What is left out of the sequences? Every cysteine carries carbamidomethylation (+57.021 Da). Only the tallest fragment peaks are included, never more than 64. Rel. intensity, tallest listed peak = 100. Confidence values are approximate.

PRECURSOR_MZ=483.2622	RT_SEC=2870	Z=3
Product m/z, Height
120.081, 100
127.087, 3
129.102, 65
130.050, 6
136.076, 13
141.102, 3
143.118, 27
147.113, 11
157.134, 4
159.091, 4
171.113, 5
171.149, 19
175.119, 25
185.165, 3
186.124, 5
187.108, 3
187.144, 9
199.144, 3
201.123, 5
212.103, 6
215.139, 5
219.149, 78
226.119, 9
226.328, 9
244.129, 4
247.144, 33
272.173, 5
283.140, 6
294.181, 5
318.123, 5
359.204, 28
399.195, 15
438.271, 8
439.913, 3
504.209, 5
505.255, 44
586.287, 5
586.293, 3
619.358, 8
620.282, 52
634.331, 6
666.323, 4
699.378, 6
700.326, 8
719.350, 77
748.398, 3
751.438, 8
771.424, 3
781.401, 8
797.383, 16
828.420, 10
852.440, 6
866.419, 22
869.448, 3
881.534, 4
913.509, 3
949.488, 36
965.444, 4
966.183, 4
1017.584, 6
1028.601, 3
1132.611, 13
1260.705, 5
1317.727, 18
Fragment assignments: [(175.119, "y1 +R"), (272.173, "y2 +P"), (634.331, "y5 +SFQ"), (781.401, "y6 +F"), (852.440, "y7 +A"), (949.488, "y8 +P"), (199.144, "b2 +VV"), (171.149, "a2"), (120.081, "Imm-F")]
First choice: VVGDKPAFSFQPR, probability 99%
Modifications: none | Chemical formula: C67H102N18O18 | Calculated monoisotopic mass: 1446.7619 Da | Intensity explained: 22% | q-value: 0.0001 | Source protein: Serine--tRNA ligase, mitochondrial (Sars2, D3ZM09) | Position in protein: 191-203 | Species: Rattus norvegicus

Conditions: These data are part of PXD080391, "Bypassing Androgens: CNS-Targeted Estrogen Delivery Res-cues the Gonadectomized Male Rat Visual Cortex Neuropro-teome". Organism: Rattus norvegicus. Recorded for this sample: strain: Brown Norway; material: visual cortex. Enzymatic digestion was performed using trypsin. Run on Orbitrap Exploris 480.